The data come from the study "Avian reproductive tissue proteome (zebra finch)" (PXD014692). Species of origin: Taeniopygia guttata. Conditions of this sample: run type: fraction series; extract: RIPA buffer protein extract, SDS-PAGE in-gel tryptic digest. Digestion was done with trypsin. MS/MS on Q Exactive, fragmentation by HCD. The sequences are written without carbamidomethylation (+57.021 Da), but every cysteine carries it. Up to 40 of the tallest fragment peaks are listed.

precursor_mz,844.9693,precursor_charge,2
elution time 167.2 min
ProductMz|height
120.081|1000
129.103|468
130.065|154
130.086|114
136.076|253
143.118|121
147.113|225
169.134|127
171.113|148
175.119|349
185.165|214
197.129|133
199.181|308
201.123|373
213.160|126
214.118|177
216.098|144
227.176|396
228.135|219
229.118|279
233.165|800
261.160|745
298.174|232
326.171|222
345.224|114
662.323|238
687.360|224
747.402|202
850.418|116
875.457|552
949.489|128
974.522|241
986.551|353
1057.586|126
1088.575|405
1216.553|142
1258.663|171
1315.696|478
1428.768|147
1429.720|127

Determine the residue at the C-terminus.
Arginine, i.e. R.

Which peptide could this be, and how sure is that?
1. LFIGGLNVQTTEAGLR (prob. 0.99)

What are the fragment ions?
imm F = 120.081; internal IG-28 = 143.118; internal IG = 171.113; y1 = 175.119; internal NV = 214.118; internal LN = 228.135; a2 = 233.165; b2 = 261.160; y3 = 345.224; y7 = 747.402; y8 = 875.457; y9 = 974.522; y10 = 1088.575; y12 = 1258.663; y13 = 1315.696; y14 = 1428.768

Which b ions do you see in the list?
b2.